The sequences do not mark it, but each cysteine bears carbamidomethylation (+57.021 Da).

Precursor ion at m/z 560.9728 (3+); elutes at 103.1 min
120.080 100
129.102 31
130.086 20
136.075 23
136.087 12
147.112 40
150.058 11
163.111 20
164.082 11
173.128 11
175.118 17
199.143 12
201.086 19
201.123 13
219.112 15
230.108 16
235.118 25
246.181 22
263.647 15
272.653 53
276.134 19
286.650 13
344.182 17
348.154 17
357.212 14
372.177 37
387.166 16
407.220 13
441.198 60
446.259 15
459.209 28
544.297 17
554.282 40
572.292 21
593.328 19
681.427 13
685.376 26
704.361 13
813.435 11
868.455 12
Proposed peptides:
#1 ELETVLADEPGLLGPK [90%]
Formula: C75H125N17O26
Cleavages seen: 5 of 15
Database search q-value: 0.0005
Organism: Homo sapiens
Assignments: [(147.112, "y1"), (681.427, "y7"), (372.177, "b3"), (572.292, "b5"), (685.376, "b6"), (129.102, "y1-H2O"), (130.086, "y1-NH3"), (554.282, "b5-H2O"), (344.182, "a3"), (544.297, "a5")]

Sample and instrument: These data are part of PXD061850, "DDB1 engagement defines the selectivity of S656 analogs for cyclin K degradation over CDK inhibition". Source organism: Homo sapiens. The sample: strain: OCI-AML5; material: cells. The sample was digested using trypsin. Instrument: Q Exactive HF, HCD.